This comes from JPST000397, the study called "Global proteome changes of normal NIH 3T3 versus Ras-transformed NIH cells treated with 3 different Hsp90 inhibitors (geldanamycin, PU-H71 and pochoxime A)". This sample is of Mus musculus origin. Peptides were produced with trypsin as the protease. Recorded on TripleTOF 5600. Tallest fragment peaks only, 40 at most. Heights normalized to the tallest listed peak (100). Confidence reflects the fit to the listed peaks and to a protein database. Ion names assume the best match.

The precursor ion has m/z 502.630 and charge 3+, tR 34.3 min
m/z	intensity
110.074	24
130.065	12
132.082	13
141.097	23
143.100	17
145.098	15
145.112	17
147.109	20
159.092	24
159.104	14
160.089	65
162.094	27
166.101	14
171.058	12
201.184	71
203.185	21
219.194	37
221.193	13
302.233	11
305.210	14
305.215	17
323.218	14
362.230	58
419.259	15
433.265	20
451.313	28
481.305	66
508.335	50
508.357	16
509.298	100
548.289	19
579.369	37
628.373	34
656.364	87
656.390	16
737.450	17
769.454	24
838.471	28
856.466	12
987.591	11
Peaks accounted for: 451.31 -> y1, 508.34 -> y2, 579.37 -> y3, 362.23 -> b1, 509.30 -> b2, 656.36 -> b3, 769.45 -> b4, 838.47 -> b5-H2O, 481.31 -> a2, 628.37 -> a3, 305.21 -> intact tag
Match: [+304.2054]-GFFLSAAGK[+304.2054]
Estimated confidence: 90%
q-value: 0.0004
Precursor neutral mass: 1504.868 Da
Residues the ladder does not order: S5-A6